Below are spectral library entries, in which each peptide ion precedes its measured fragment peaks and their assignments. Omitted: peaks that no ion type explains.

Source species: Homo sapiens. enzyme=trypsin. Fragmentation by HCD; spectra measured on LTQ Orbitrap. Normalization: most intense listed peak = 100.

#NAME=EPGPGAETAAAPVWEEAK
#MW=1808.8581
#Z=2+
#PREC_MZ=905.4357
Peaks
420.191|100 <b5-H2O>
858.440|75 <y7>
1172.599|66 <y11>
491.229|59 <b6-H2O>
1071.559|49 <y10>
1000.511|45 <y9>
929.481|42 <y8>
1301.655|34 <y12>
662.322|32 <y5>
763.882|22 <y15²⁺>
512.255|19 <internal PVWE>
476.238|18 <y4>
840.923|16 <y17²⁺>
620.269|16 <b7-H2O>
218.152|16 <y2>
1429.706|14 <y14>
953.443|14 <b11+i>
721.325|13 <b8-H2O>
159.093|13 <immonium W>
347.190|12 <y3>
952.437|11 <b11>
896.448|10 <precursor-H2O²⁺>
129.103|7 <y1-H2O>
//
Assignment confidence: almost certain, 99%